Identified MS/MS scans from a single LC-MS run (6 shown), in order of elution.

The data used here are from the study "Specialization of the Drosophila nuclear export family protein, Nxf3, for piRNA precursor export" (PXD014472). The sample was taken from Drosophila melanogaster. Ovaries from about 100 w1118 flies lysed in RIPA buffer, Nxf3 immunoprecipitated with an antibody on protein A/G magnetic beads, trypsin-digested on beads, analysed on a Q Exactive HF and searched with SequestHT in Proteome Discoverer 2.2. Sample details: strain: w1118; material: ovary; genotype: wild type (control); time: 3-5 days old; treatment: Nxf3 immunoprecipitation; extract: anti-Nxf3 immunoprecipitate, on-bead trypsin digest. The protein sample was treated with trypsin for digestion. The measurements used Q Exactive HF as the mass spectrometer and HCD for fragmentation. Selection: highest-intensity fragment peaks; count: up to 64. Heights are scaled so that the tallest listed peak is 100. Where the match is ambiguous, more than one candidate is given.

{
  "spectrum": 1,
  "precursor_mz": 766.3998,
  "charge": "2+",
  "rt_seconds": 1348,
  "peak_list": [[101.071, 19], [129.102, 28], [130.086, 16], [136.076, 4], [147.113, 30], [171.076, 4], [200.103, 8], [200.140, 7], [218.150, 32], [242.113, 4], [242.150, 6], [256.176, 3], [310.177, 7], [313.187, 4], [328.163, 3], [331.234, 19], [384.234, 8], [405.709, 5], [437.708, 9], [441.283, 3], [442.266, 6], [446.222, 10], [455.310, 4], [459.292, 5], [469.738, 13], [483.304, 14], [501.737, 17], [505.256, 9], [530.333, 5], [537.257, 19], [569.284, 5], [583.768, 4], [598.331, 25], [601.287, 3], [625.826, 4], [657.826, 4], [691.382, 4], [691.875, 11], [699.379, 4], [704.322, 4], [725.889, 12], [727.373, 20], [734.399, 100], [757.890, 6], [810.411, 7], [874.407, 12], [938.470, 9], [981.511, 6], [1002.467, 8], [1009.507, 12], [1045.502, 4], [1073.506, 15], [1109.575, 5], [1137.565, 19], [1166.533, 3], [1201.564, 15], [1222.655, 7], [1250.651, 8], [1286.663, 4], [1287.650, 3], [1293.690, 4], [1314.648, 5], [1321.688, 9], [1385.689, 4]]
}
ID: RVQVDEM(ox)QAQLAK
Match probability: 0.99
Formula: C63H110N20O22S
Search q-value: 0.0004
Residues the ladder does not order: R1-V2
Annotated peaks:
m/z 147.113: y1
m/z 218.150: y2
m/z 331.234: y3
m/z 459.292: y4
m/z 530.333: y5
m/z 256.176: b2
m/z 384.234: b3
m/z 483.304: b4
m/z 598.331: b5
m/z 727.373: b6
m/z 874.407: b7
m/z 437.708: b7 2+
m/z 1002.467: b8
m/z 501.737: b8 2+
m/z 1073.506: b9
m/z 537.257: b9 2+
m/z 1201.564: b10
m/z 601.287: b10 2+
m/z 1314.648: b11
m/z 657.826: b11 2+
m/z 1385.689: b12
m/z 129.102: y1-H2O
m/z 130.086: y1-NH3
m/z 200.140: y2-H2O
m/z 441.283: y4-H2O
m/z 442.266: y4-NH3
m/z 810.411: b7-CH4SO
m/z 938.470: b8-CH4SO
m/z 1009.507: b9-CH4SO
m/z 1137.565: b10-CH4SO
m/z 1250.651: b11-CH4SO
m/z 1321.688: b12-CH4SO
m/z 455.310: a4
m/z 699.379: a6
m/z 734.399: p-CH4SO 2+
m/z 757.890: p-NH3 2+
m/z 200.103: int QA
m/z 242.150: int QL
m/z 313.187: int AQL
m/z 328.163: int QAQ
m/z 101.071: Q immonium

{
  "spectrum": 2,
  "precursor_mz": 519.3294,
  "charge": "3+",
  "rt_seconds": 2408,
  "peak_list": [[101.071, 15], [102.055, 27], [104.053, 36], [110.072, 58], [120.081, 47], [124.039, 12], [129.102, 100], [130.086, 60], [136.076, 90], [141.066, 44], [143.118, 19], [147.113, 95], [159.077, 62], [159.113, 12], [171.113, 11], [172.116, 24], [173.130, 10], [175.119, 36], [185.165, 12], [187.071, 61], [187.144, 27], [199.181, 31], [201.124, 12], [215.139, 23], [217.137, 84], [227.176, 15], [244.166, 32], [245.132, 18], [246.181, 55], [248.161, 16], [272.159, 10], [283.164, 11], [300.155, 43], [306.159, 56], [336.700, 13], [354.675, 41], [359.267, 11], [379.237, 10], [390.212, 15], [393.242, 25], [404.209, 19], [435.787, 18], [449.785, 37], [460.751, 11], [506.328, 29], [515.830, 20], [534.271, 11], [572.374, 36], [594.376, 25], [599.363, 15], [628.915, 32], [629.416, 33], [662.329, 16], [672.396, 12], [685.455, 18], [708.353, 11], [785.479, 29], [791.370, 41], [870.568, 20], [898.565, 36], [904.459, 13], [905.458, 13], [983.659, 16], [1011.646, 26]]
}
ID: GEILIHRPAPIIVK
Match probability: 0.99
Formula: C73H126N20O17
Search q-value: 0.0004
Residues the ladder does not order: G1-E2, H6-I11
Annotated peaks:
m/z 147.113: y1
m/z 246.181: y2
m/z 359.267: y3
m/z 515.830: y9 2+
m/z 572.374: y10 2+
m/z 628.915: y11 2+
m/z 685.455: y12 2+
m/z 187.071: b2
m/z 300.155: b3
m/z 599.363: b11 2+
m/z 129.102: y1-H2O
m/z 130.086: y1-NH3
m/z 159.077: a2
m/z 272.159: a3
m/z 379.237: int PAPI
m/z 102.055: E immonium
m/z 110.072: H immonium
m/z 629.416: y11 2+ M+1

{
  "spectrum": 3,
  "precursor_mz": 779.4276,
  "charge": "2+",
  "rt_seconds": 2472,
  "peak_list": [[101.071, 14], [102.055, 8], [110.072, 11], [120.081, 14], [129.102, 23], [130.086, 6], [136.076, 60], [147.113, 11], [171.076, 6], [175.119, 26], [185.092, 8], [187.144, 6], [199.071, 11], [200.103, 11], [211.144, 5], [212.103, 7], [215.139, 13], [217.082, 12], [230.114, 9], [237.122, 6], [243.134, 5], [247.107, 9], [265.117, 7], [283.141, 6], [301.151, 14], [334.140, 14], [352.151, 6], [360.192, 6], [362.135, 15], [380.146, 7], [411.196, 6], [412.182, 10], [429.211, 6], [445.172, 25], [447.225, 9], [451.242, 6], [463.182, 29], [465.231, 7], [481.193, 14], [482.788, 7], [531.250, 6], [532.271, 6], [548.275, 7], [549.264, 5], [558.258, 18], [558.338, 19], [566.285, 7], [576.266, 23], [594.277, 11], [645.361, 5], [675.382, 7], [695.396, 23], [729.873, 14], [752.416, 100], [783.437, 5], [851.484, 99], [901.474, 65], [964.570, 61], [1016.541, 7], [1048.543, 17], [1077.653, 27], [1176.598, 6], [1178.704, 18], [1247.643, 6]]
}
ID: ESYTLIVGHGNVIR
Match probability: 0.99
Formula: C69H112N20O21
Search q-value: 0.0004
Taxon: Drosophila melanogaster
Residues the ladder does not order: E1-S2, G10-I13
Annotated peaks:
m/z 175.119: y1
m/z 558.338: y5
m/z 695.396: y6
m/z 752.416: y7
m/z 851.484: y8
m/z 964.570: y9
m/z 482.788: y9 2+
m/z 1077.653: y10
m/z 1178.704: y11
m/z 217.082: b2
m/z 380.146: b3
m/z 481.193: b4
m/z 594.277: b5
m/z 199.071: b2-H2O
m/z 362.135: b3-H2O
m/z 463.182: b4-H2O
m/z 576.266: b5-H2O
m/z 102.055: a1
m/z 352.151: a3
m/z 566.285: a5
m/z 187.144: int TL-CO
m/z 215.139: int TL
m/z 237.122: int YT-CO
m/z 247.107: int YT-H2O
m/z 265.117: int YT
m/z 465.231: int SYTL
m/z 110.072: H immonium
m/z 136.076: Y immonium

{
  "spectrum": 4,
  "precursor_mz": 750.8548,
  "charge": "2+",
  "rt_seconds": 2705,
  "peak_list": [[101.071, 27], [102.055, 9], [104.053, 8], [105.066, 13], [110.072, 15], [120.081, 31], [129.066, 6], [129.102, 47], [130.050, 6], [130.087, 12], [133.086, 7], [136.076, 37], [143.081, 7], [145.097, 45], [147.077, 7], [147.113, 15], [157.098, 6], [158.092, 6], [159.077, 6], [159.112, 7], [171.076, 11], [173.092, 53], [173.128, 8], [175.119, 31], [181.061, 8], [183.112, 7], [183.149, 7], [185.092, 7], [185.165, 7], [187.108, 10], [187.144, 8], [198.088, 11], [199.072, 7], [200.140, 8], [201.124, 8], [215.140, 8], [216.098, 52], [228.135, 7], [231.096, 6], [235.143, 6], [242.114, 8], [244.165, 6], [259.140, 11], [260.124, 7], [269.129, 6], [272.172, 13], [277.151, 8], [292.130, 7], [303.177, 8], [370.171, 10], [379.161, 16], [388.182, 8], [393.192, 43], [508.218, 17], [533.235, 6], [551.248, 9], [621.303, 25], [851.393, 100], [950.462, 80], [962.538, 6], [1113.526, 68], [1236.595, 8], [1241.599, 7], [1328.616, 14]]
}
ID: TASQYVTEIDSMR
Match probability: 0.99
Formula: C62H101N17O24S
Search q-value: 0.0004
Residues the ladder does not order: T1-A2, T7-E8, S11-M12
Annotated peaks:
m/z 175.119: y1
m/z 393.192: y3
m/z 508.218: y4
m/z 621.303: y5
m/z 851.393: y7
m/z 950.462: y8
m/z 1113.526: y9
m/z 1328.616: y11
m/z 173.092: b2
m/z 260.124: b3
m/z 388.182: b4
m/z 551.248: b5
m/z 158.092: y1-NH3
m/z 242.114: b3-H2O
m/z 370.171: b4-H2O
m/z 533.235: b5-H2O
m/z 145.097: a2
m/z 159.077: int AS
m/z 173.128: int VT-CO
m/z 183.112: int VT-H2O
m/z 198.088: int SQ-H2O
m/z 201.124: int VT
m/z 216.098: int SQ
m/z 231.096: int TE
m/z 292.130: int QY
m/z 379.161: int SQY
m/z 101.071: Q immonium
m/z 102.055: E immonium
m/z 104.053: M immonium
m/z 136.076: Y immonium

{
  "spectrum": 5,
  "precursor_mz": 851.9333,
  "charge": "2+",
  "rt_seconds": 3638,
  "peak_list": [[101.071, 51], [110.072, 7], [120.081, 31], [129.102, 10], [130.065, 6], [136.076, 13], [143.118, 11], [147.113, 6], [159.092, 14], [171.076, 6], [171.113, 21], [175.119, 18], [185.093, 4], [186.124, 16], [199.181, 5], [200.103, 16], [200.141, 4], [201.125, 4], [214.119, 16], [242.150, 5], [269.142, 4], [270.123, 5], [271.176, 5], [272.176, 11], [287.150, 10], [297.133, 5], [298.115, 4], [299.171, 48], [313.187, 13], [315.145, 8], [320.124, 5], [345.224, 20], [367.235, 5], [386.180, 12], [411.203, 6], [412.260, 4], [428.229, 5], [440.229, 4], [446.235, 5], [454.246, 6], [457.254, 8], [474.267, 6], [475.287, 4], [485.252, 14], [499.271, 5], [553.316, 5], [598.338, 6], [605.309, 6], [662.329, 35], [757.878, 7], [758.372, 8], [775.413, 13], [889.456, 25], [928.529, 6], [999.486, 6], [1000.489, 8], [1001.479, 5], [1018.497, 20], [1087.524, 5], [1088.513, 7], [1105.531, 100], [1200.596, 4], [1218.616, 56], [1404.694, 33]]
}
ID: VAQWLSENLGMEGLR
Match probability: 0.99
Formula: C74H119N21O23S
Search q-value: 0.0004
Taxon: Drosophila melanogaster
Residues the ladder does not order: V1-A2, G13-L14
Annotated peaks:
m/z 175.119: y1
m/z 345.224: y3
m/z 474.267: y4
m/z 605.309: y5
m/z 662.329: y6
m/z 775.413: y7
m/z 889.456: y8
m/z 1018.497: y9
m/z 1105.531: y10
m/z 1218.616: y11
m/z 1404.694: y12
m/z 171.113: b2
m/z 299.171: b3
m/z 485.252: b4
m/z 598.338: b5
m/z 1000.489: y9-H2O
m/z 1001.479: y9-NH3
m/z 1087.524: y10-H2O
m/z 1088.513: y10-NH3
m/z 1200.596: y11-H2O
m/z 757.878: y13-H2O 2+
m/z 143.118: a2
m/z 271.176: a3
m/z 457.254: a4
m/z 200.103: int AQ
m/z 201.125: int LS
m/z 287.150: int QW-CO
m/z 315.145: int QW
m/z 386.180: int AQW
m/z 428.229: int QWL
m/z 101.071: Q immonium
m/z 159.092: W immonium

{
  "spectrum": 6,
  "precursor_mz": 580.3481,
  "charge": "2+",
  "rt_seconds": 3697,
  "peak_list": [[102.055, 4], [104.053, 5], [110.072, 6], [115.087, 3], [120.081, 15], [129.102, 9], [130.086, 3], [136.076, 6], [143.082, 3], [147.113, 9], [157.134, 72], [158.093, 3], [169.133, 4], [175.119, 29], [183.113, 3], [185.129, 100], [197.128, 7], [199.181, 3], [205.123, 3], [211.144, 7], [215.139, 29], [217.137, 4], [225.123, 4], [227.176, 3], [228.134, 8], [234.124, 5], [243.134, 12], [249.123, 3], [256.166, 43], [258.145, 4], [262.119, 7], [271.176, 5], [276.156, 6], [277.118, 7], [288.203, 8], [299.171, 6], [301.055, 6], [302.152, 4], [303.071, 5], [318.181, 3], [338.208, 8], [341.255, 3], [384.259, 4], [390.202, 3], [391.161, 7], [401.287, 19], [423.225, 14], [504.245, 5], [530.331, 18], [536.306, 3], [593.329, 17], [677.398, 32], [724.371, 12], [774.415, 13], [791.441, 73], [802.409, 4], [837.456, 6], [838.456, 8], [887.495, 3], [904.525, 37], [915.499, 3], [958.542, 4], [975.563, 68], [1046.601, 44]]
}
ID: IAALNFELLR
Match probability: 0.99
Formula: C54H90N14O14
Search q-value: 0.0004
Taxon: Drosophila melanogaster
Residues the ladder does not order: none
Annotated peaks:
m/z 175.119: y1
m/z 288.203: y2
m/z 401.287: y3
m/z 530.331: y4
m/z 677.398: y5
m/z 791.441: y6
m/z 904.525: y7
m/z 975.563: y8
m/z 1046.601: y9
m/z 185.129: b2
m/z 256.166: b3
m/z 158.093: y1-NH3
m/z 271.176: y2-NH3
m/z 384.259: y3-NH3
m/z 774.415: y6-NH3
m/z 887.495: y7-NH3
m/z 958.542: y8-NH3
m/z 157.134: a2
m/z 115.087: int AA-CO
m/z 143.082: int AA
m/z 199.181: int LL-CO
m/z 215.139: int EL-CO
m/z 225.123: int EL-H2O
m/z 227.176: int LL
m/z 228.134: int LN
m/z 234.124: int NF-CO
m/z 243.134: int EL
m/z 249.123: int FE-CO
m/z 262.119: int NF
m/z 277.118: int FE
m/z 299.171: int ALN
m/z 390.202: int FEL
m/z 391.161: int NFE
m/z 504.245: int LNFE
m/z 102.055: E immonium
m/z 120.081: F immonium